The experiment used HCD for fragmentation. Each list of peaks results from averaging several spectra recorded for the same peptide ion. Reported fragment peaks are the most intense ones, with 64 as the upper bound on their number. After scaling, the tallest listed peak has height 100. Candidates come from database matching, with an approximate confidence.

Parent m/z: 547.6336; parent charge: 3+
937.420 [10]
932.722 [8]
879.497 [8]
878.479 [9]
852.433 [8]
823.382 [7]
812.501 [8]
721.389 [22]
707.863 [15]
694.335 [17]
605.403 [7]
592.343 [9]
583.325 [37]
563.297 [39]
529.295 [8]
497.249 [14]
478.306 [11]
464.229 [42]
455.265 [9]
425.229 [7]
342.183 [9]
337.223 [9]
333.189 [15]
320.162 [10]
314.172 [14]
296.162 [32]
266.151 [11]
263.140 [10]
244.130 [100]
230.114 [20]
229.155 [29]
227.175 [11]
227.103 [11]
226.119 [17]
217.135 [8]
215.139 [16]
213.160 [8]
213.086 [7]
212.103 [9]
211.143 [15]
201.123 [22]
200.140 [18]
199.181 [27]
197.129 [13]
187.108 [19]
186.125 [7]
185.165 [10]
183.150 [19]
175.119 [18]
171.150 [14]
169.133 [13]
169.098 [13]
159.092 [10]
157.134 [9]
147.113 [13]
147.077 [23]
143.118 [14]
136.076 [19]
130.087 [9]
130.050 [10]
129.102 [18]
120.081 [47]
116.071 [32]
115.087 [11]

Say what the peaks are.
y4 at 464.229, y5 at 563.297, a2 at 199.181, y1 at 175.119, y6 at 694.335, y3 at 333.189, y13^2 at 707.863, b2 at 227.175, y8 at 937.420, b6 at 605.403, y7 at 823.382

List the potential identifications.
  ILPPAIVNEMVMTGR, probability 0.99